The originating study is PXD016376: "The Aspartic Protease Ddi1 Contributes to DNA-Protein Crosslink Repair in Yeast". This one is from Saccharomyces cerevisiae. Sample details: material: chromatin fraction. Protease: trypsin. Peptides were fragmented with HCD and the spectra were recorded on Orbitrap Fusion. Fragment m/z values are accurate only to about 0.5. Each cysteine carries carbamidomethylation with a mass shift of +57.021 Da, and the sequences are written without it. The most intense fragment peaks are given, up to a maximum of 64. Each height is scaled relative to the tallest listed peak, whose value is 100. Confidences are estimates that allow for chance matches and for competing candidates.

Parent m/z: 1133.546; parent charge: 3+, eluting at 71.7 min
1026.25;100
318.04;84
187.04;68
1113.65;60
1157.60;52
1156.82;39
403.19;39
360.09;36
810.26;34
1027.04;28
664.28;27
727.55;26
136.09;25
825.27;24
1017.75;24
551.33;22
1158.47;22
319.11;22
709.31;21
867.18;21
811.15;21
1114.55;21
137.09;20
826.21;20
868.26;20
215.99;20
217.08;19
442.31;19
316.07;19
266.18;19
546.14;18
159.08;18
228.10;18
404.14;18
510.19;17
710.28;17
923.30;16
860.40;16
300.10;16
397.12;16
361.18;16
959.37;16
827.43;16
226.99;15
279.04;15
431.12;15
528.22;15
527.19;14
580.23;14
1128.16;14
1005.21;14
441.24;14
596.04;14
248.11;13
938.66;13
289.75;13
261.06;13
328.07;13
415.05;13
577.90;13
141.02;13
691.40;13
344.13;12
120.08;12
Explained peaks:
y4	510.19
y6 +WE	825.27
y7 +I	938.66
y12^2+	727.55
y13^2+ +R(+10)	810.26
y14^2+ +L	867.18
y16^2+ +YI	1005.21
y18^2+ +GC	1113.65
y19^2+ +S	1156.82
b2 +GE	187.04
b3 +M	318.04
b4 +L	431.12
b5 +D	546.14
b6 +Y	709.31
y2-NH3	266.18
b3-H2O	300.10
b5-H2O	528.22
a4	403.19
a8	959.37
imm. Y	136.09
imm. W	159.08
Proposed peptide: GEMLDYYDVSGCYILR(+10)PPSYAIWENIQK(+8) - very strong
Molecular formula: C142[13C]12H226N30[15N]6O46S2 | Monoisotopic mass: 3397.6118 Da | Share of listed intensity explained: 41% | Cleavages seen: 14 of 27 | Observed mass: 3397.616 Da